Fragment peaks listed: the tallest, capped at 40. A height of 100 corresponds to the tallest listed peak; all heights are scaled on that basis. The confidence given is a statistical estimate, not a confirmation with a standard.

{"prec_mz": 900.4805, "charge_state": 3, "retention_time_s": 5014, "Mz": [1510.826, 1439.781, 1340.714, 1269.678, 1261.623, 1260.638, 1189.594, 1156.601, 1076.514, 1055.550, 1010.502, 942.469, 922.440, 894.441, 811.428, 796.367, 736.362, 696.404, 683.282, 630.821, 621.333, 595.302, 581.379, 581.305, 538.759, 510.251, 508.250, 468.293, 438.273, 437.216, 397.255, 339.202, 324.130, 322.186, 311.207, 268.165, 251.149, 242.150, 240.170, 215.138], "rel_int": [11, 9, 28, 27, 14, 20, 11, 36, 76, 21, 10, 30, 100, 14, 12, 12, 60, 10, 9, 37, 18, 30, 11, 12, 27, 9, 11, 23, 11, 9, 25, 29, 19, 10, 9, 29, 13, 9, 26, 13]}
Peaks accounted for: 397.255: y3, 468.293: y4, 581.379: y5, 696.404: y6, 811.428: y7, 942.469: y8, 1055.550: y9, 1156.601: y10, 1269.678: y11, 1340.714: y12, 1439.781: y13, 1510.826: y14, 324.130: b2, 437.216: b3, 508.250: b4, 621.333: b5, 736.362: b6, 922.440: b7, 510.251: b8++, 1076.514: b9, 538.759: b9++, 1189.594: b10, 595.302: b10++, 1260.638: b11, 630.821: b11++, 894.441: a7, 215.138: internal LT, 242.150: internal GIA, 251.149: internal HL, 268.165: internal PGI, 322.186: internal IAH, 339.202: internal PGIA, 438.273: internal PGIAV
Proposed peptides:
- H[+57.0215]ELALDWPGIAVALTLMDDIAHLK, probability 0.35
- [+57.0215]-HELALDWPGIAVALTLMDDIAHLK, probability 0.35
- none of these, probability 0.30
Same sequence; the site is what is uncertain.

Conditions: The material is from Escherichia coli. For digestion, trypsin was used. Tandem mass spectra were obtained on Q Exactive by means of HCD fragmentation.